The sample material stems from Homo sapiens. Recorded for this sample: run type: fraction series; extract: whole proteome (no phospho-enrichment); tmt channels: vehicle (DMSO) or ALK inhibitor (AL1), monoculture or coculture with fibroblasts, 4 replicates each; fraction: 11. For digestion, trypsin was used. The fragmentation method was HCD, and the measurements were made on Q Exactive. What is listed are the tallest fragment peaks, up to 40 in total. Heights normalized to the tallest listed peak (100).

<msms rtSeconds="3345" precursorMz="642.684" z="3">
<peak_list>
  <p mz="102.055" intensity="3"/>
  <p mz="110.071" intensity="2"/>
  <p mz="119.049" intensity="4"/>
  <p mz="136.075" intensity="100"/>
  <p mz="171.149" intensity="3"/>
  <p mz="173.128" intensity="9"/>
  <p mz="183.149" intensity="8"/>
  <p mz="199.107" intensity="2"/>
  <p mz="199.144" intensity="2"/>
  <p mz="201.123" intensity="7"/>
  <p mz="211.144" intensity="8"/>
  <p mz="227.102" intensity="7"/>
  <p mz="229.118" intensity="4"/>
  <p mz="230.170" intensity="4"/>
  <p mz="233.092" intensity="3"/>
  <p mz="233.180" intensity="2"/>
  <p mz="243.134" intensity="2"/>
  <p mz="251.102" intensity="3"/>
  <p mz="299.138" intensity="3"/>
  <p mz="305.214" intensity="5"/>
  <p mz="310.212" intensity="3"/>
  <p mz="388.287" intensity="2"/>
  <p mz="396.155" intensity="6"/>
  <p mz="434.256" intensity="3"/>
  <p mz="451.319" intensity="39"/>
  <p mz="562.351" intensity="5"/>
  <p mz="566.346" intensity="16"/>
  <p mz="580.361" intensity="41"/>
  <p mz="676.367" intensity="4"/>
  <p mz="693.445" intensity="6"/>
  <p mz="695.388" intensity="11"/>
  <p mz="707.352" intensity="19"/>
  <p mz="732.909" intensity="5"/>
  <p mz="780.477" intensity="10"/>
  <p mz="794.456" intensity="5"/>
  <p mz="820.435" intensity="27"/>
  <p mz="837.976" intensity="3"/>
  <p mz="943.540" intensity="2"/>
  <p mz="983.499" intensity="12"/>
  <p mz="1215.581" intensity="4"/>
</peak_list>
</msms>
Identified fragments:
imm. E 102.055
imm. Y 136.075
int(SI-CO) 173.128
int(SI) 201.123
int(YS-H2O) 233.092
int(EL) 243.134
int(YS) 251.102
cleaved tag 305.214
b1 434.256
y1 451.319
y2-H2O 562.351
y2 580.361
y3 693.445
b4 707.352
y4 780.477
b5 820.435
y5 943.540
b6 983.499
b8-H2O 1215.581
Candidate: (tmtpro)-ESGELYYSIEK(tmtpro) - 0.99
Formula: C75[13C]14H138N14[15N]4O28
Bond coverage: 8 of 10
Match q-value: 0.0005
Source protein: TP53-binding protein 1 (TP53BP1, Q12888)
Residues: 1564-1574
Protein's organism: Homo sapiens
Neutral mass: 1925.030 Da